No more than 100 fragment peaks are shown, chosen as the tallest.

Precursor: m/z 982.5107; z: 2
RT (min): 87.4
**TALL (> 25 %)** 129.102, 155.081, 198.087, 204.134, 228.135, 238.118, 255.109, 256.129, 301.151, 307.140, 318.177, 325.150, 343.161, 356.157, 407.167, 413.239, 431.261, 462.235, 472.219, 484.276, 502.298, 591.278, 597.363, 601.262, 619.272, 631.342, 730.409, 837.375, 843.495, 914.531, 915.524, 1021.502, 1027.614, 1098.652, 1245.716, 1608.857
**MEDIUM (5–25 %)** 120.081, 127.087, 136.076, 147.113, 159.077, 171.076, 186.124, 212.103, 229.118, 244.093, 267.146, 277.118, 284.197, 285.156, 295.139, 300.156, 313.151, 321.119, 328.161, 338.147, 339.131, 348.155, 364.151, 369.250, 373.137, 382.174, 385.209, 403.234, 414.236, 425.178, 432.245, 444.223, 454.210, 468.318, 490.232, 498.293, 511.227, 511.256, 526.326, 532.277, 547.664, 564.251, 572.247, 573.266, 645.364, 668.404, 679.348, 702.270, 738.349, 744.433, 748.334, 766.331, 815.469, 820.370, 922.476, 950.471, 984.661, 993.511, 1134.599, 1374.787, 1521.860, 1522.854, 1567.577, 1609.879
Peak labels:
immonium F: 120.081
y1-18: 129.102
y1: 147.113
y2-18: 186.124
b2: 198.087
y2: 204.134
int PGT-18: 238.118
b3: 255.109
int PGT: 256.129
int AIV: 284.197
int LNG: 285.156
int VEA: 300.156
y3-17: 301.151
y3: 318.177
a4: 328.161
b4-18: 338.147
int PGTS: 343.161
int EFA: 348.155
b4: 356.157
int SFE: 364.151
int ALAI: 369.250
int FALA: 403.234
int AIVE: 413.239
y4-17: 414.236
b5-18: 425.178
y4: 431.261
int PGTSF: 490.232
y5: 502.298
b6-18: 572.247
int PGTSFE: 619.272
y6: 631.342
y7: 730.409
y8: 843.495
y9: 914.531
y10: 1027.614
y11: 1098.652
y12: 1245.716
y15: 1608.857
Interpretation: [Carbamyl]-GPGTSFEFALAIVEALNGK
ID confidence: very high, 99%
Theoretical neutral mass: 1963.0051 Da
Measured neutral mass: 1963.007 Da

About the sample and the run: The sample material stems from Homo sapiens. Conditions of this sample: clinical group: histologically normal; time: adult; material: monocytes; extract: basic reversed-phase peptide fractionation; method: basic reversed-phase fractionation, LTQ Orbitrap Elite; fraction: 07. The peptides result from digestion with trypsin. Fragmentation = HCD.